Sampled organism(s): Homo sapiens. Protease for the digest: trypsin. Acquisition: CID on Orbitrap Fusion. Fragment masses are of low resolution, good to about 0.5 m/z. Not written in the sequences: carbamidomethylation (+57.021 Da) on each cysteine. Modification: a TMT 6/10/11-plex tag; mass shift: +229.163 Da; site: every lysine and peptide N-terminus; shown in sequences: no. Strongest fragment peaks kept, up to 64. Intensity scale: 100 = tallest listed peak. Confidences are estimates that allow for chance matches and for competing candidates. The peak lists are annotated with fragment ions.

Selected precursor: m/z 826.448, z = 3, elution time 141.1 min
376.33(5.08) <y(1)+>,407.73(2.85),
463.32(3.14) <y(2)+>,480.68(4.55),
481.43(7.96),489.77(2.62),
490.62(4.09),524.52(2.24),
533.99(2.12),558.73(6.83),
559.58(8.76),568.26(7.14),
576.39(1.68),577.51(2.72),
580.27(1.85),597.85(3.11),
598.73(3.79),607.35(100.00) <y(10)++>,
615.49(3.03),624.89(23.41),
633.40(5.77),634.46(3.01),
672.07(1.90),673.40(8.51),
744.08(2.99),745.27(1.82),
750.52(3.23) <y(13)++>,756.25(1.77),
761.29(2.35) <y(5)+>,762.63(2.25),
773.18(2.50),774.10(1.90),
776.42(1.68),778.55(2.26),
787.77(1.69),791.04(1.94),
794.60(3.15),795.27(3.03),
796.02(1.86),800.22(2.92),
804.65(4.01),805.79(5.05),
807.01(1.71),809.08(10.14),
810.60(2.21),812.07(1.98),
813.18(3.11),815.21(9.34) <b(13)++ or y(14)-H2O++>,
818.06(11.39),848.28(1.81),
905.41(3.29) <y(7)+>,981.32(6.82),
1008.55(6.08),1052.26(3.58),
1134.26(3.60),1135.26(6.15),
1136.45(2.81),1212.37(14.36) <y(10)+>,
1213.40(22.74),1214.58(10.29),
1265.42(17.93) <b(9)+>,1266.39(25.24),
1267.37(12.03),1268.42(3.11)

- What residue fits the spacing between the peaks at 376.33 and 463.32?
  gap=86.99; residue=serine (S); residue mass=87.03

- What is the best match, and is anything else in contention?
  #1 EQQESFSSLPPLGSQGLSK [0.99]

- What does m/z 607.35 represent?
  It is y(10)++ at m/z 607.35: the last 10 residues (PPLGSQGLSK), charge 2+.

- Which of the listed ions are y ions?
  y1, y2, y5, y7, y10 and y13.